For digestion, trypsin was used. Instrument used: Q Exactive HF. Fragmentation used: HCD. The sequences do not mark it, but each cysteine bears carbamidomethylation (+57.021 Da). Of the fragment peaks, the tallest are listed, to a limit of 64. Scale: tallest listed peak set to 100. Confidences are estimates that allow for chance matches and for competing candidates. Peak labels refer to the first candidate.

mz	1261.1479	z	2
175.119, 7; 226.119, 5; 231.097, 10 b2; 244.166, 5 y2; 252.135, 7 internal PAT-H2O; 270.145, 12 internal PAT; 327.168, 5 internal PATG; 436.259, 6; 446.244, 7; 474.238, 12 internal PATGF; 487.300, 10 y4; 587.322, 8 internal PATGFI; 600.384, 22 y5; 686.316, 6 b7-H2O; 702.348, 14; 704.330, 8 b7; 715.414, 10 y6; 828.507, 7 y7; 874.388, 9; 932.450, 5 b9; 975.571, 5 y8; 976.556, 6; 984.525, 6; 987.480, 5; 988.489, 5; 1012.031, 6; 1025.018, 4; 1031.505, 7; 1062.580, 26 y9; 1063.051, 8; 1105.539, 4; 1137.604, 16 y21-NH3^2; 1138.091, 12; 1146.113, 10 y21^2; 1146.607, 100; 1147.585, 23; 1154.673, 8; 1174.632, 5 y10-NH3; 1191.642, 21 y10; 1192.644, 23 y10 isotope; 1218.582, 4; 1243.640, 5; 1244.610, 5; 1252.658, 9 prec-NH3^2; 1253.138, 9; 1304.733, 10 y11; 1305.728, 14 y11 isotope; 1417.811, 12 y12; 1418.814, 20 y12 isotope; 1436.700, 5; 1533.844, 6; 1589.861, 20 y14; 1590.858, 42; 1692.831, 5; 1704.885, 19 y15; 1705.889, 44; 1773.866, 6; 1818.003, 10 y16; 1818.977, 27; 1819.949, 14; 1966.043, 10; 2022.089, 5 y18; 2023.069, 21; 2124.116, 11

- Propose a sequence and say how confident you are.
  TEPATGFIDGDLIESFLDISRPK, confident, 99%

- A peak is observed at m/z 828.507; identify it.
  At m/z 828.507: y7, corresponding to the last 7 residues (LDISRPK), charge 1+.

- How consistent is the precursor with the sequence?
  The calculated value is m/z 1261.1447, and the resulting error is +2.6 ppm.

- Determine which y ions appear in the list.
  y2, y4, y5, y6, y7, y8, y9, y10, y11, y12, y14, y15, y16, y18 and y21.